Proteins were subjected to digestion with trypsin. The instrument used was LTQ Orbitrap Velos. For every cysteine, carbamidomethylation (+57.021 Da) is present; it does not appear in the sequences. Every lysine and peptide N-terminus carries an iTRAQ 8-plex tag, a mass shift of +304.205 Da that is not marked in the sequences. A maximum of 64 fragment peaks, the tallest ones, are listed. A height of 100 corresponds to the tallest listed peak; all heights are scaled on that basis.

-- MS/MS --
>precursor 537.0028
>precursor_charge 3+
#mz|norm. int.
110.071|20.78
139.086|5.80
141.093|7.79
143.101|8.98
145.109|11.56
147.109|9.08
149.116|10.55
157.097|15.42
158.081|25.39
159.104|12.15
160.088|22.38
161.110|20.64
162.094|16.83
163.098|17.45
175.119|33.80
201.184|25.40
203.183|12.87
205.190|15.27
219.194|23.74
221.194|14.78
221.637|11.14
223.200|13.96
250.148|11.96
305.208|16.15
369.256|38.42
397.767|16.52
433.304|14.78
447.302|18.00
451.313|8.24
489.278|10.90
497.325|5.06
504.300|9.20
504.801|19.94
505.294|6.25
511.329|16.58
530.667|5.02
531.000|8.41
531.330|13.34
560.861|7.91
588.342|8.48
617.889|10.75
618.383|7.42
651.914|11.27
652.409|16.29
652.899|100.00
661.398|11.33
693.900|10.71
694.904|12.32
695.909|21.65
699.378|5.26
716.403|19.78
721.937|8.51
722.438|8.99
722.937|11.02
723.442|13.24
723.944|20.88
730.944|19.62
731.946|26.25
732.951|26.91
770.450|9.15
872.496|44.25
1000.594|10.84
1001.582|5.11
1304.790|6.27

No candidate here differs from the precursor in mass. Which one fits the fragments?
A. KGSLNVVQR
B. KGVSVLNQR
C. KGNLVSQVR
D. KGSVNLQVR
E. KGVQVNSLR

E

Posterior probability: 99%
Labelled peaks:
- y1, 175.119
- whole tag, 305.208
- b1^2+, 369.256
- b2^2+, 397.767
- b3^2+, 447.302
- y4, 489.278
- b4^2+, 511.329
- precursor-H2O^3+, 531.000
- precursor-NH3^3+, 531.330
- b5^2+, 560.861
- y5, 588.342
- b6^2+, 617.889
- b7-H2O^2+, 652.409
- b7-NH3^2+, 652.899
- b7^2+, 661.398
- y6-NH3, 699.378
- y6, 716.403
- y8, 872.496
- b7-NH3, 1304.790